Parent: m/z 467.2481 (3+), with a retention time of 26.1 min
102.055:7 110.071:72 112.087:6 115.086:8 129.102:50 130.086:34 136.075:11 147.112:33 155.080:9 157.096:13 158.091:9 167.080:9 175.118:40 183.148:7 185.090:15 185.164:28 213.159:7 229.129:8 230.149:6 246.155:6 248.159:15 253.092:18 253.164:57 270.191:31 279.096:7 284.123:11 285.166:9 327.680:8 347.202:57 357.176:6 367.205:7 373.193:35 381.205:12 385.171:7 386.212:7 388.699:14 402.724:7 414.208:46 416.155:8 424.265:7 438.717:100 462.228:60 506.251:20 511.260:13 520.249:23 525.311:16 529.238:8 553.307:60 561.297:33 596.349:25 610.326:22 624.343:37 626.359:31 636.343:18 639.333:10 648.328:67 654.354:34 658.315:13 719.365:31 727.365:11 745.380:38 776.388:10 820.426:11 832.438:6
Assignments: {"147.112": "y1+ +K", "248.159": "y2+ +T", "639.333": "y5+ +DYL", "776.388": "y6+ +H", "388.699": "y6++", "285.166": "b2+ +RQ", "414.208": "b3+ +E", "511.260": "b4+ +P", "624.343": "b5+ +I", "381.205": "b6++ +H", "438.717": "b7++ +D", "520.249": "b8++ +Y", "129.102": "y1-H2O+", "130.086": "y1-NH3+", "230.149": "y2-H2O+", "386.212": "a3+", "596.349": "a5+", "416.155": "internal-HDY", "529.238": "internal-IHDY", "102.055": "Imm-E", "110.071": "Imm-H", "112.087": "Imm-R-NH3", "136.075": "Imm-Y"}
Possible identities:
* RQEPIHDYLTK [0.99]
Molecular formula: C62H98N18O19; Calculated monoisotopic mass: 1398.7256 Da; Intensity explained: 39%; Backbone bonds with an ion: 9 of 10; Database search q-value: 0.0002; Protein match: Carbamoyl phosphate synthase small chain (carA, A0A0K2GGG2); Species: Nitrospira moscoviensis
Likely interfering peptide: LRPGETPSVDTAR [z=3] - y1+ 175.118, y2+ 246.155, b2+ 270.191, y3+ 347.202, b4+ 424.265, y4+ 462.228, b5+ 553.307, y5+ 561.297, y6+ 648.328, b6+ 654.354, y7+ 745.380

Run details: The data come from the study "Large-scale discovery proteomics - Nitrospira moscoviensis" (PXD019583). This one is from Nitrospira moscoviensis. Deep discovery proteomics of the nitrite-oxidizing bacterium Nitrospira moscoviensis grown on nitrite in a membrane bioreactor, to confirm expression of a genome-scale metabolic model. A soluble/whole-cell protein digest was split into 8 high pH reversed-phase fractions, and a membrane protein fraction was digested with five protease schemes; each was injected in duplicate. Sample details: run type: fraction series; strain: M-1; genome: NZ_CP011801.1; material: cells; medium: NOB mineral salts medium with nitrite; setting: membrane bioreactor, steady state; extract: soluble protein fraction, high pH reversed-phase fractionated; fraction: high pH fraction 3. Protease: trypsin. The experiment used Q Exactive as its mass spectrometer.